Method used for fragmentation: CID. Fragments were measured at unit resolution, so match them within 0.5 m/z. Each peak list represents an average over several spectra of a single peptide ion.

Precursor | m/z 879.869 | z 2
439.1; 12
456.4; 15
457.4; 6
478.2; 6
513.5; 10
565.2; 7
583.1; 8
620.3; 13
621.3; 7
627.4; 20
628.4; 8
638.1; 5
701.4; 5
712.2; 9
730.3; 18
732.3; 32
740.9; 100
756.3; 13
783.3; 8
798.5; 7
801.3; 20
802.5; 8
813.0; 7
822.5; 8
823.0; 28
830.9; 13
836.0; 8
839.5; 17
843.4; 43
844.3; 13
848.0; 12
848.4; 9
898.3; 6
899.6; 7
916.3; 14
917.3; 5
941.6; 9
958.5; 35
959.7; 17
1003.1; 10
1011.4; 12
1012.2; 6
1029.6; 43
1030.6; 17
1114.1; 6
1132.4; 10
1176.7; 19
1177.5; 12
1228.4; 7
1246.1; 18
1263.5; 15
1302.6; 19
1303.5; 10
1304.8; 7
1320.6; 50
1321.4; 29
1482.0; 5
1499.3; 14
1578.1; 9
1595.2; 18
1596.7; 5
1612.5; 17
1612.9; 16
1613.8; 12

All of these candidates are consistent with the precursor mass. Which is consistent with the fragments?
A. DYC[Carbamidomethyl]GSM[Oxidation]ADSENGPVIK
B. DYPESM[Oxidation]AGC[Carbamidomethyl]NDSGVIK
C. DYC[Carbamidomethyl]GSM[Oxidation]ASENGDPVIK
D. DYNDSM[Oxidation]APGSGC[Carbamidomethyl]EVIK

Final answer: A, DYC[Carbamidomethyl]GSM[Oxidation]ADSENGPVIK. Matched b and y fragment ions: 23 for A, 6 for B, 16 for C and 6 for D.

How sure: 0.99
Fragment ions: 456.4 = y4; 513.5 = y5; 627.4 = y6; 756.3 = y7; 843.4 = y8; 958.5 = y9; 1029.6 = y10; 1176.7 = y11; 1263.5 = y12; 1320.6 = y13; 740.9 = y14++; 822.5 = y15++; 439.1 = b3; 583.1 = b5; 730.3 = b6; 801.3 = b7; 916.3 = b8; 1003.1 = b9; 1132.4 = b10; 1612.5 = b15; 1302.6 = y13-H2O; 478.2 = b4-H2O; 565.2 = b5-H2O; 712.2 = b6-H2O; 783.3 = b7-H2O; 898.3 = b8-H2O; 1228.4 = b11-H2O; 457.4 = y4 isotope; 628.4 = y6 isotope; 844.3 = y8 isotope; 917.3 = b8 isotope; 1030.6 = y10 isotope; 1177.5 = y11 isotope; 1321.4 = y13 isotope